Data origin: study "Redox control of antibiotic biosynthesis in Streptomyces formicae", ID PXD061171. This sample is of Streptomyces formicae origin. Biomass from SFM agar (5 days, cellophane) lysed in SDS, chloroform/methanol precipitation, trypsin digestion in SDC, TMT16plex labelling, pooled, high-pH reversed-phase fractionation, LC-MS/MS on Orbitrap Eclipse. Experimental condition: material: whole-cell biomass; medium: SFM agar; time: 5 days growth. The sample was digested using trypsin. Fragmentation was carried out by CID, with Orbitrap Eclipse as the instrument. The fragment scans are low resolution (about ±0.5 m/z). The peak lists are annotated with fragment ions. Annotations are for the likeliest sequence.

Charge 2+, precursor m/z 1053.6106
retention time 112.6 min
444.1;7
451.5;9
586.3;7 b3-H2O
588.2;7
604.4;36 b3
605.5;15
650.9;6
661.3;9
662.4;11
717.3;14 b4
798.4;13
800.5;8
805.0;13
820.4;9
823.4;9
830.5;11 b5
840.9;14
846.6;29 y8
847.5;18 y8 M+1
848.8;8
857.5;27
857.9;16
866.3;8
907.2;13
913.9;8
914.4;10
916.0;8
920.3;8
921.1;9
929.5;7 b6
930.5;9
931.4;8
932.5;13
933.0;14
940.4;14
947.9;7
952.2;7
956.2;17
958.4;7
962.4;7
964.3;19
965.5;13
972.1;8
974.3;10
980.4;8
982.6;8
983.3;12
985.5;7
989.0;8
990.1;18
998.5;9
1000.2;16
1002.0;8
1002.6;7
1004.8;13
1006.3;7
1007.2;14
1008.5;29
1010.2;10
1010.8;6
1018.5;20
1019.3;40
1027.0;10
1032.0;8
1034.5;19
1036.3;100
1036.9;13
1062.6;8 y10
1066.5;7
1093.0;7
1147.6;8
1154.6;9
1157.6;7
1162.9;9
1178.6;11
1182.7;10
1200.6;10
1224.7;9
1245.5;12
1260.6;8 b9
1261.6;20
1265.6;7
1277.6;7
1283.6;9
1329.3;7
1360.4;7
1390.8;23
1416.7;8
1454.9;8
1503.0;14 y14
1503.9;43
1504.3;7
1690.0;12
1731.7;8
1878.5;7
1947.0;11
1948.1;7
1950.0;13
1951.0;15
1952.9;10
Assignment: [TMTpro]-LADIIVDTDGALILGFR
Est. probability: 0.65
Runners-up: anything else [0.35]
Neutral mass: 2105.207 Da